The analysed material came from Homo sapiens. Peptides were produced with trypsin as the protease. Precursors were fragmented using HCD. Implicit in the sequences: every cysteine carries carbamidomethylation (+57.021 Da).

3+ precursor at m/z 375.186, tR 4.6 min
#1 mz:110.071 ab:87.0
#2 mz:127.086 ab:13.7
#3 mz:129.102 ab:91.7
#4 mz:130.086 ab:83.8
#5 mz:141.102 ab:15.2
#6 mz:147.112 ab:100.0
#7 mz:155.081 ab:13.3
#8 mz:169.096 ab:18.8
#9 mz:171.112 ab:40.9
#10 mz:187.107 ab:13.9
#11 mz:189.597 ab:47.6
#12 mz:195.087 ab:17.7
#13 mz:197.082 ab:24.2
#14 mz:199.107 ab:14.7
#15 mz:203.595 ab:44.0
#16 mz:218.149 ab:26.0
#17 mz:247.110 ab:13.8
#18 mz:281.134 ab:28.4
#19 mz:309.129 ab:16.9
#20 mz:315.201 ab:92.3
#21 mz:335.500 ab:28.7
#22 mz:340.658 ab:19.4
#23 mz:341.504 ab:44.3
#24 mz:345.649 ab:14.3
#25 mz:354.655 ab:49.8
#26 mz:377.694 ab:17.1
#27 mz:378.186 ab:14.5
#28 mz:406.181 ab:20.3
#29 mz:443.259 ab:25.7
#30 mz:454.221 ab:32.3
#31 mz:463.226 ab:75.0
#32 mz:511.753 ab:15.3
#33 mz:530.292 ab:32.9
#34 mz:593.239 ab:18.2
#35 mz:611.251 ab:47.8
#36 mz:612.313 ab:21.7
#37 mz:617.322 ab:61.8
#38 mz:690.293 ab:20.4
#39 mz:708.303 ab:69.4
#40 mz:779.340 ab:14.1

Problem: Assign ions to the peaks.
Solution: y1 147.112, y2 218.149, y3 315.201, y5 443.259, y6 530.292, y7 617.322, y8(2+) 377.694, y11(2+) 463.226, y12(2+) 511.753, y12(3+) 341.504, b2 199.107, y1-H2O 129.102, y1-NH3 130.086, y11-H2O(2+) 454.221, a2 171.112, internal-PG-CO 127.086, internal-AP-CO 141.102, internal-PG 155.081, internal-AP 169.096, internal-GH 195.087, internal-GGGH 309.129, internal-PGGGH 406.181, immonium H 110.071

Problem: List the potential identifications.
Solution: TPGGGHSSGAPAK
Assignment confidence: 99%